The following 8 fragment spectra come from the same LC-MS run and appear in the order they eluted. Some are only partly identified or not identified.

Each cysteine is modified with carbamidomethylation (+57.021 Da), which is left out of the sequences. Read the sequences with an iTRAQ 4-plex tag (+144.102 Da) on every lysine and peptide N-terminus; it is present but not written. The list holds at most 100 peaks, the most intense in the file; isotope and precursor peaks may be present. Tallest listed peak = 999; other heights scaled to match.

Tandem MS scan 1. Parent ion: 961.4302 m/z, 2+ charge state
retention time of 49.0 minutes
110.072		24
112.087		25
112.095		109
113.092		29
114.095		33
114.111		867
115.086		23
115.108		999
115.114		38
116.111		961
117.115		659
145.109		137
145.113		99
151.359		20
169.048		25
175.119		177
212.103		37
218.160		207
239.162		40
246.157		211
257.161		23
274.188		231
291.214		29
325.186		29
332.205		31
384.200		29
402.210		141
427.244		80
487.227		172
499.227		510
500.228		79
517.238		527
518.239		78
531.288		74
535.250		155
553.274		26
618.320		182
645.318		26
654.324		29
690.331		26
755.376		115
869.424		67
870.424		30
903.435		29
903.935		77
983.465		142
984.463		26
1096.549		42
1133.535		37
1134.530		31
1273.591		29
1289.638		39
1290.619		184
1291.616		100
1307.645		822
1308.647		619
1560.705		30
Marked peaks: [(110.072, "immonium H"), (112.087, "immonium R-NH3"), (114.111, "reporter ion"), (115.108, "reporter ion"), (115.114, "reporter ion"), (116.111, "reporter ion"), (117.115, "reporter ion"), (145.109, "whole tag"), (175.119, "y1"), (212.103, "internal PN"), (218.160, "a1"), (246.157, "b1"), (257.161, "y2-NH3"), (274.188, "y2"), (325.186, "internal PNL"), (402.210, "b3-H3PO4"), (517.238, "b4-H3PO4"), (518.239, "b4-H3PO4 13C"), (531.288, "y4"), (553.274, "internal PNLNN"), (618.320, "y5"), (645.318, "y11-H2O^2+"), (654.324, "y11^2+"), (690.331, "internal PNLNNH"), (755.376, "y6"), (869.424, "y7"), (870.424, "y7 13C"), (983.465, "y8"), (984.463, "y8 13C"), (1096.549, "y9"), (1289.638, "y11-H2O"), (1290.619, "y11-NH3"), (1291.616, "y11-NH3 13C"), (1307.645, "y11"), (1308.647, "y11 13C")]
Candidate sequences:
* TSS[Phospho]DPNLNNHSQEVR - 80%
* TS[Phospho]SDPNLNNHSQEVR - 15%
Same sequence; the site is what is uncertain.

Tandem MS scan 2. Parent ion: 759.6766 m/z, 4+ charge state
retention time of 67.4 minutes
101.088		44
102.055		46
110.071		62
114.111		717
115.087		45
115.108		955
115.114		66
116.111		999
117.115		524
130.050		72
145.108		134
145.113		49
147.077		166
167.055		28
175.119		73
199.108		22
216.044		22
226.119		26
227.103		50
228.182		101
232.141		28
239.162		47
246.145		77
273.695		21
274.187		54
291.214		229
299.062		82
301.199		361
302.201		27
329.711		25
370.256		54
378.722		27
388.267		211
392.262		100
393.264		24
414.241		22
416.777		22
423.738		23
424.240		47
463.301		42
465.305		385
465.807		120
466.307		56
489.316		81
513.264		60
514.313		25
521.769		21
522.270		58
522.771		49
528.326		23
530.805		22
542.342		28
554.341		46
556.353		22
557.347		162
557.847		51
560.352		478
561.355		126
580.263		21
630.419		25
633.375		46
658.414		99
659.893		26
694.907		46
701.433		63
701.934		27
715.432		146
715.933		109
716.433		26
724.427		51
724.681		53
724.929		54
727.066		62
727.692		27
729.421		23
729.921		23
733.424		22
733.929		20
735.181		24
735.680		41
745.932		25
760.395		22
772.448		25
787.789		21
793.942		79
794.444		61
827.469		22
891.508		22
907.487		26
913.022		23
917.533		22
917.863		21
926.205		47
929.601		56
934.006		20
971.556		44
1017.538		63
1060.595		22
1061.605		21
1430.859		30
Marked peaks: [(114.111, "reporter ion"), (115.108, "reporter ion"), (115.114, "reporter ion"), (116.111, "reporter ion"), (117.115, "reporter ion"), (145.108, "whole tag"), (232.141, "b1"), (274.187, "y1-NH3"), (291.214, "y1"), (329.711, "b4^2+"), (392.262, "y2"), (393.264, "y2 13C"), (416.777, "y5^2+"), (463.301, "y3"), (465.305, "y6^2+"), (465.807, "y6^2+ 13C"), (466.307, "y6^2+ 13C2"), (528.326, "internal SAPK"), (530.805, "b8^2+"), (542.342, "y4-H2O"), (554.341, "internal PSPK"), (557.347, "y8^2+"), (557.847, "y8^2+ 13C"), (560.352, "y4"), (561.355, "y4 13C"), (630.419, "a4"), (658.414, "b4"), (715.432, "b10^2+"), (715.933, "b10^2+ 13C"), (716.433, "b10^2+ 13C2"), (735.181, "precursor-H3PO4^4+"), (772.448, "internal PKPFSA"), (913.022, "b14-H3PO4^2+"), (929.601, "y6"), (971.556, "b7-H2O"), (1060.595, "b8"), (1061.605, "b8 13C")]
Candidate sequences:
* SGPKPFSAPKPQTS[Phospho]PSPKPATK - 80%
* SGPKPFSAPKPQT[Phospho]SPSPKPATK - 10%
* SGPKPFSAPKPQTSPS[Phospho]PKPATK - 5%
Same sequence; the site is what is uncertain.

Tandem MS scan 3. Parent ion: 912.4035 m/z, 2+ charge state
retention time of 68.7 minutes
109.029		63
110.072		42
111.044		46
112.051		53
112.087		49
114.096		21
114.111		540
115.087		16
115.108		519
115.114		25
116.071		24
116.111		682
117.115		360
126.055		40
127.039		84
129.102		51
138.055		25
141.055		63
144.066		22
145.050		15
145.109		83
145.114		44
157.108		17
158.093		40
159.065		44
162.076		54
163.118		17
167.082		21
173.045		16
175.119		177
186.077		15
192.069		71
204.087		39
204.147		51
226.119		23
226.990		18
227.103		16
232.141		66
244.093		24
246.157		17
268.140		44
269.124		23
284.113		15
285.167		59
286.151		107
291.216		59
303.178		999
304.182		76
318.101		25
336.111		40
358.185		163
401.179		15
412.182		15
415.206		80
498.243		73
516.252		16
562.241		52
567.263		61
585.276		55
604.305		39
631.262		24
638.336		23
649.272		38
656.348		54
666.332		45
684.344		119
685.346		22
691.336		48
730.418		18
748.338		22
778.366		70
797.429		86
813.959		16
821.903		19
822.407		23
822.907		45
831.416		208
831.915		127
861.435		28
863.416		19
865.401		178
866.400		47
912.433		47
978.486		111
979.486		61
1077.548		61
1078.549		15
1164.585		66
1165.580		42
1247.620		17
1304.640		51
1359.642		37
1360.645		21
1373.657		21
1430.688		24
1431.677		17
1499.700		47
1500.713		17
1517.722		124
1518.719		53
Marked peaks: [(112.087, "immonium R-NH3"), (114.111, "reporter ion"), (115.108, "reporter ion"), (115.114, "reporter ion"), (116.111, "reporter ion"), (117.115, "reporter ion"), (145.109, "whole tag"), (157.108, "y1-H2O"), (158.093, "y1-NH3"), (175.119, "y1"), (204.147, "a1"), (232.141, "b1"), (244.093, "internal DQ"), (285.167, "y2-H2O"), (286.151, "y2-NH3"), (303.178, "y2"), (304.182, "y2 13C"), (358.185, "b3-H3PO4"), (401.179, "y3-NH3"), (415.206, "b4-H3PO4"), (562.241, "b5-H3PO4"), (604.305, "y5"), (649.272, "b6-H3PO4"), (691.336, "y6"), (748.338, "b7-H3PO4"), (778.366, "y7"), (863.416, "precursor-H3PO4^2+"), (865.401, "y8"), (866.400, "y8 13C"), (978.486, "y9"), (979.486, "y9 13C"), (1077.548, "y10"), (1078.549, "y10 13C"), (1164.585, "y11"), (1165.580, "y11 13C"), (1247.620, "y12-CH4SO"), (1304.640, "y13-CH4SO")]
Candidate sequences:
* SGS[Phospho]GM[Oxidation]SVISSSSVDQR - 99%

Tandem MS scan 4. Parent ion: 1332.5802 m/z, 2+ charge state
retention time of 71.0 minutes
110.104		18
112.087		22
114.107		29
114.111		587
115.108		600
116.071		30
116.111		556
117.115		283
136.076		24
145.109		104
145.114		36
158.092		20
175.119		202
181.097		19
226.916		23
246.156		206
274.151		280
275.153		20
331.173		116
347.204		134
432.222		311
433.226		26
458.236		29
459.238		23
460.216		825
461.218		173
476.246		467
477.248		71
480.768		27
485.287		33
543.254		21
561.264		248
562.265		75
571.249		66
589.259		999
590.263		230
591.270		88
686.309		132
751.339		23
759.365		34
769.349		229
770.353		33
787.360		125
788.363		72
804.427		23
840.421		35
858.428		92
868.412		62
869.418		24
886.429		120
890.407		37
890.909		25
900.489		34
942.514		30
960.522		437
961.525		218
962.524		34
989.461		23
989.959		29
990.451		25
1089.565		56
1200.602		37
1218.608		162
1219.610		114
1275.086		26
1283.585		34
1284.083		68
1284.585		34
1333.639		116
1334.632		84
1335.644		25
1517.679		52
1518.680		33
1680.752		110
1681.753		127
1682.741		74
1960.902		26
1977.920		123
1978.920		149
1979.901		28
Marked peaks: [(112.087, "immonium R-NH3"), (114.107, "reporter ion"), (114.111, "reporter ion"), (115.108, "reporter ion"), (116.111, "reporter ion"), (117.115, "reporter ion"), (136.076, "immonium Y"), (145.109, "whole tag"), (158.092, "y1-NH3"), (175.119, "y1"), (246.156, "y2"), (274.151, "b1"), (275.153, "b1 13C"), (331.173, "b2"), (347.204, "y3"), (432.222, "a3"), (433.226, "a3 13C"), (458.236, "y4-H2O"), (460.216, "b3"), (461.218, "b3 13C"), (476.246, "y4"), (477.248, "y4 13C"), (485.287, "internal PKD"), (561.264, "a4"), (562.265, "a4 13C"), (571.249, "b4-H2O"), (589.259, "b4"), (590.263, "b4 13C"), (591.270, "b4 13C2"), (686.309, "b5"), (759.365, "a6"), (769.349, "b6-H2O"), (770.353, "b6-H2O 13C"), (787.360, "b6"), (788.363, "b6 13C"), (858.428, "a7"), (868.412, "b7-H2O"), (869.418, "b7-H2O 13C"), (886.429, "b7"), (890.407, "y14-H3PO4^2+"), (890.909, "y14-H3PO4^2+ 13C"), (942.514, "y7-H2O"), (960.522, "y7"), (961.525, "y7 13C"), (962.524, "y7 13C2"), (989.461, "y16-H3PO4^2+"), (989.959, "y16-H3PO4^2+ 13C"), (1089.565, "y8"), (1200.602, "y9-H2O"), (1218.608, "y9"), (1219.610, "y9 13C"), (1283.585, "precursor-H3PO4^2+"), (1284.083, "precursor-H3PO4^2+ 13C"), (1284.585, "precursor-H3PO4^2+ 13C2"), (1517.679, "y12-H3PO4"), (1518.680, "y12-H3PO4 13C"), (1680.752, "y13-H3PO4"), (1681.753, "y13-H3PO4 13C"), (1977.920, "y16-H3PO4"), (1978.920, "y16-H3PO4 13C")]
Candidate sequences:
* EGEEPTVYS[Phospho]DDEEPKDETAR - 99%

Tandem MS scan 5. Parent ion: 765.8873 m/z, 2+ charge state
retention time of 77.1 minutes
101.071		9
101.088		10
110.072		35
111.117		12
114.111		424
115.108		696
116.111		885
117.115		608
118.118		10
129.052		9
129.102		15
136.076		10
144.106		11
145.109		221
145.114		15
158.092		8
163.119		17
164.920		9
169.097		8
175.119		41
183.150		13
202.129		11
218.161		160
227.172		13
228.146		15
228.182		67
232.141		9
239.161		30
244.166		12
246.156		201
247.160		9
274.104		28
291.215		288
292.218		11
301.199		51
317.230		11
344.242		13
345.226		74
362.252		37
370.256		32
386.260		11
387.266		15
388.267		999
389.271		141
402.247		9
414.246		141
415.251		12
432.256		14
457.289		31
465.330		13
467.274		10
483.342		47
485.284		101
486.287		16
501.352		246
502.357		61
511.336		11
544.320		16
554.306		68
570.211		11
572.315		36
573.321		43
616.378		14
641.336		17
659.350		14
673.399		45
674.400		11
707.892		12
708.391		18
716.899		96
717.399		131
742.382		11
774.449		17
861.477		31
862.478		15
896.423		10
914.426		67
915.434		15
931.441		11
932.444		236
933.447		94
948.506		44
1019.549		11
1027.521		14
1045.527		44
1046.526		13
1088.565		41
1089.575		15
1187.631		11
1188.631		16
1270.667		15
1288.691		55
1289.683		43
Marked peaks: [(114.111, "reporter ion"), (115.108, "reporter ion"), (116.111, "reporter ion"), (117.115, "reporter ion"), (118.118, "reporter ion 13C"), (145.109, "whole tag"), (218.161, "a1"), (246.156, "b1"), (247.160, "b1 13C"), (274.104, "internal TGD"), (291.215, "y1"), (292.218, "y1 13C"), (317.230, "a2"), (345.226, "b2"), (370.256, "y2-H2O"), (388.267, "y2"), (389.271, "y2 13C"), (414.246, "b3-H3PO4"), (415.251, "b3-H3PO4 13C"), (483.342, "y3-H2O"), (485.284, "b4-H3PO4"), (486.287, "b4-H3PO4 13C"), (501.352, "y3"), (502.357, "y3 13C"), (572.315, "b5-H3PO4"), (616.378, "y4"), (659.350, "b6-H3PO4"), (673.399, "y5"), (674.400, "y5 13C"), (716.899, "precursor-H3PO4^2+"), (717.399, "precursor-H3PO4^2+ 13C"), (774.449, "y6"), (861.477, "y7"), (862.478, "y7 13C"), (932.444, "b9-H3PO4"), (933.447, "b9-H3PO4 13C"), (948.506, "y8"), (1019.549, "y9"), (1045.527, "b10-H3PO4"), (1046.526, "b10-H3PO4 13C"), (1088.565, "y10-H3PO4"), (1089.575, "y10-H3PO4 13C"), (1187.631, "y11-H3PO4"), (1188.631, "y11-H3PO4 13C")]
Candidate sequences:
* TVS[Phospho]ASSTGDLPK - 99%

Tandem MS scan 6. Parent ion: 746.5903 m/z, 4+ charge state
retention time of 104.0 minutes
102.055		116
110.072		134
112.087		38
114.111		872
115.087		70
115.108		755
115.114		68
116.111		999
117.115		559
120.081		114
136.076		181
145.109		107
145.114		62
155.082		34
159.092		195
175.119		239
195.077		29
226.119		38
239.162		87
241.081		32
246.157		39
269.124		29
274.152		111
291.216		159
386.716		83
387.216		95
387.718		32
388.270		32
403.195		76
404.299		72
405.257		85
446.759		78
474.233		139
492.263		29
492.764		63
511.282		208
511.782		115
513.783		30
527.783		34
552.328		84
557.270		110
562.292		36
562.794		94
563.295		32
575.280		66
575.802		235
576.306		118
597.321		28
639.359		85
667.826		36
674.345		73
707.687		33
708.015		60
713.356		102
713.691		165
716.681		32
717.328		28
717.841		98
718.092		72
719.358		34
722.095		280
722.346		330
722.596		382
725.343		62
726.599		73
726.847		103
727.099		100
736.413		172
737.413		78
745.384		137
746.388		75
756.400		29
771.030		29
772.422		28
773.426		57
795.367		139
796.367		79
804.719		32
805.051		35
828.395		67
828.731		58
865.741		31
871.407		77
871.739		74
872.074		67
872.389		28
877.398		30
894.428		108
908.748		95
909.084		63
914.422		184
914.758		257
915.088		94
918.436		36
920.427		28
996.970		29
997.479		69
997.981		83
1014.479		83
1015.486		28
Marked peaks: [(102.055, "immonium E"), (112.087, "immonium R-NH3"), (114.111, "reporter ion"), (115.108, "reporter ion"), (115.114, "reporter ion"), (116.111, "reporter ion"), (117.115, "reporter ion"), (120.081, "immonium F"), (136.076, "immonium Y"), (145.109, "whole tag"), (159.092, "immonium W"), (246.157, "a1"), (274.152, "b1"), (291.216, "y1"), (403.195, "b2"), (405.257, "y3"), (446.759, "y7^2+"), (474.233, "b3"), (511.282, "y8^2+"), (511.782, "y8^2+ 13C"), (552.328, "y4"), (557.270, "b4-H2O"), (575.280, "b4"), (575.802, "y9^2+"), (576.306, "y9^2+ 13C"), (639.359, "y5"), (667.826, "y11-H3PO4^2+"), (722.095, "precursor-H3PO4^4+"), (722.346, "precursor-H3PO4^4+ 13C"), (722.596, "precursor-H3PO4^4+ 13C2"), (725.343, "y12-H3PO4^2+"), (736.413, "y6"), (737.413, "y6 13C"), (795.367, "b6"), (796.367, "b6 13C"), (894.428, "b7")]
Candidate sequences:
* EEATYGVWAERDS[Phospho]DEERPSFGGK - 99%

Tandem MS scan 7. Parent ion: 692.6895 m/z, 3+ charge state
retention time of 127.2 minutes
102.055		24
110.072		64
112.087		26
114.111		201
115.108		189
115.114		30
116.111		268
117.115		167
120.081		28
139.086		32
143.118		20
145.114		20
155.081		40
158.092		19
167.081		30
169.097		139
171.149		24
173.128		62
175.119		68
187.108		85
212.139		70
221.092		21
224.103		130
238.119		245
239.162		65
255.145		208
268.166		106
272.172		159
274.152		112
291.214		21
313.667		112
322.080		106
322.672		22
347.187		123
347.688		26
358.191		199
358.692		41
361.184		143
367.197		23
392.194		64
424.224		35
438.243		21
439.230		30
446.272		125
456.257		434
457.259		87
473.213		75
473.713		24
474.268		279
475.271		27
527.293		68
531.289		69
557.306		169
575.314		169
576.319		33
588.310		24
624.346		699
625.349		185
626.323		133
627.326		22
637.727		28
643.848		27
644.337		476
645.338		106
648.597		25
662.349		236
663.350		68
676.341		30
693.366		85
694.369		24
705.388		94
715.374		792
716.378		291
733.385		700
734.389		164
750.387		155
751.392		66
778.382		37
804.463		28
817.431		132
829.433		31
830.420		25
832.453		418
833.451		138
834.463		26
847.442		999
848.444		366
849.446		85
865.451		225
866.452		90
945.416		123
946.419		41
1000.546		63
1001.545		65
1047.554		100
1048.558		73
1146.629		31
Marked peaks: [(102.055, "immonium E"), (112.087, "immonium R-NH3"), (114.111, "reporter ion"), (115.108, "reporter ion"), (115.114, "reporter ion"), (116.111, "reporter ion"), (117.115, "reporter ion"), (155.081, "internal PG"), (158.092, "y1-NH3"), (169.097, "internal PA"), (175.119, "y1"), (187.108, "internal VS"), (255.145, "y2-NH3"), (268.166, "internal LPG"), (272.172, "y2"), (274.152, "b1"), (322.080, "internal PGS[Phospho]"), (347.187, "y7-H3PO4^2+"), (347.688, "y7-H3PO4^2+ 13C"), (361.184, "b2"), (424.224, "y9-H3PO4^2+"), (438.243, "y4-H2O"), (439.230, "y4-NH3"), (446.272, "a3"), (456.257, "y4"), (457.259, "y4 13C"), (473.213, "y9^2+"), (473.713, "y9^2+ 13C"), (474.268, "b3"), (475.271, "b3 13C"), (527.293, "y5"), (557.306, "b4-H2O"), (575.314, "b4"), (576.319, "b4 13C"), (624.346, "y6"), (625.349, "y6 13C"), (644.337, "b5-H2O"), (645.338, "b5-H2O 13C"), (662.349, "b5"), (663.350, "b5 13C"), (705.388, "a6"), (715.374, "b6-H2O"), (716.378, "b6-H2O 13C"), (733.385, "b6"), (734.389, "b6 13C"), (750.387, "y8-H3PO4"), (751.392, "y8-H3PO4 13C"), (804.463, "a7"), (832.453, "b7"), (833.451, "b7 13C"), (847.442, "y9-H3PO4"), (848.444, "y9-H3PO4 13C"), (849.446, "y9-H3PO4 13C2"), (945.416, "y9"), (946.419, "y9 13C"), (1000.546, "b9-H2O"), (1001.545, "b9-H2O 13C"), (1047.554, "y11-H3PO4"), (1048.558, "y11-H3PO4 13C"), (1146.629, "y12-H3PO4")]
Candidate sequences:
* ESITSAVVSLPGS[Phospho]PAPSPR - 99%

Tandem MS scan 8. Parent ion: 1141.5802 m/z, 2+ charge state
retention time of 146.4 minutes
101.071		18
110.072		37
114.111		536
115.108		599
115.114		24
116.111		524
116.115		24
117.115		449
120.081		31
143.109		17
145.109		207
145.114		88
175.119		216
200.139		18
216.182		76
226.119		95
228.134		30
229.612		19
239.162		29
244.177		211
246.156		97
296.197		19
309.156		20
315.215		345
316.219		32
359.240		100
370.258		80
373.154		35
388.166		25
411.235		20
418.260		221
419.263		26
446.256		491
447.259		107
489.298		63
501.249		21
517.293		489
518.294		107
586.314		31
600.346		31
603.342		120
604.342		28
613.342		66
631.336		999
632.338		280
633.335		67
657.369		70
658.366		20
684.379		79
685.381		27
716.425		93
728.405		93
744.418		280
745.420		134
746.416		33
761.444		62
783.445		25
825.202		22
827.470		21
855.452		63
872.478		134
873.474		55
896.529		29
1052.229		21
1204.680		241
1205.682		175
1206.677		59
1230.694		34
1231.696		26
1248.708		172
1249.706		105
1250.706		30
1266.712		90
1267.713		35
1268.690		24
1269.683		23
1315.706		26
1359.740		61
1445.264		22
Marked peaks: [(101.071, "immonium Q"), (114.111, "reporter ion"), (115.108, "reporter ion"), (115.114, "reporter ion"), (116.111, "reporter ion"), (116.115, "reporter ion"), (117.115, "reporter ion"), (145.109, "whole tag"), (175.119, "y1"), (200.139, "internal NI-CO"), (216.182, "a1"), (226.119, "internal QP"), (228.134, "internal NI"), (244.177, "b1"), (246.156, "y2"), (315.215, "b2"), (316.219, "b2 13C"), (359.240, "y3"), (373.154, "internal PQM[Oxidation]"), (388.166, "internal AMAN"), (418.260, "a3"), (419.263, "a3 13C"), (446.256, "b3"), (447.259, "b3 13C"), (489.298, "a4"), (517.293, "b4"), (518.294, "b4 13C"), (600.346, "y6-H3PO4"), (603.342, "a5"), (604.342, "a5 13C"), (631.336, "b5"), (632.338, "b5 13C"), (657.369, "y7-H3PO4"), (658.366, "y7-H3PO4 13C"), (716.425, "a6"), (728.405, "y8-H3PO4"), (744.418, "b6"), (745.420, "b6 13C"), (827.470, "y9-H3PO4"), (855.452, "b7-NH3"), (872.478, "b7"), (873.474, "b7 13C")]
Candidate sequences:
* VAMANIQPQM[Oxidation]LVAGATS[Phospho]IAR - 70%
* VAMANIQPQM[Oxidation]LVAGAT[Phospho]SIAR - 30%
Same sequence; the site is what is uncertain.

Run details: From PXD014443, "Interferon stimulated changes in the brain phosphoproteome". Taxonomy: Mus musculus. The study asks how type I interferon (IFN-α) changes protein phosphorylation in the brain. Primary mouse microglia and astrocytes were treated with IFN-α for 0, 5, 15 and 30 min, and cerebella of transgenic GIFN39 mice with brain-targeted IFN-α production were compared with wild-type mice. Conditions were multiplexed with isobaric labels, and peptides were split into phospho-enriched and non-phosphorylated populations with HILIC fractionation. Experimental condition: material: primary astrocytes; extract: singly phosphorylated peptides; fraction: 2. Proteins were subjected to digestion with trypsin. MS instrument: Q Exactive.